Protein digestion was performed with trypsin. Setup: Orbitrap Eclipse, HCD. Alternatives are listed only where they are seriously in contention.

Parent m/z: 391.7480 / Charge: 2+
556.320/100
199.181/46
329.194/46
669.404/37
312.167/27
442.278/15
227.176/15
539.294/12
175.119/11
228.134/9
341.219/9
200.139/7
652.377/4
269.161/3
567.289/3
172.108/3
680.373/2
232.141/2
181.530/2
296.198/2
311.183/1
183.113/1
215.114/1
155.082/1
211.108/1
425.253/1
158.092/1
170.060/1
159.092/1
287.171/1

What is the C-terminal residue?
Residue: arginine (R).

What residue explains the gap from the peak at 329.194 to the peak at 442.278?
The peaks are 113.084 apart, matching leucine or isoleucine (L/I) with residue mass 113.084.

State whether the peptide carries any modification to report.
Modifications to report: none.

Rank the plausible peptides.
* ILNIPGR | 99%

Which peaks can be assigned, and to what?
155.082 (internal-PG), 158.092 (y1-NH3), 175.119 (y1), 199.181 (a2), 200.139 (internal-LN-CO), 215.114 (y2-NH3), 227.176 (b2), 228.134 (internal-LN), 232.141 (y2), 311.183 (y3-H2O), 312.167 (y3-NH3), 329.194 (y3), 341.219 (b3), 425.253 (y4-NH3), 442.278 (y4), 539.294 (y5-NH3), 556.320 (y5), 652.377 (y6-NH3), 669.404 (y6)

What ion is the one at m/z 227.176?
m/z 227.176 is assigned as b2, that is, the first 2 residues (IL), charge 1+.

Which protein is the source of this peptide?
Alpha-mannosidase (A0A0K2U4U2), residues 512 to 518 (not unique: other genes encoding it, 1).

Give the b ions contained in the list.
b2 and b3.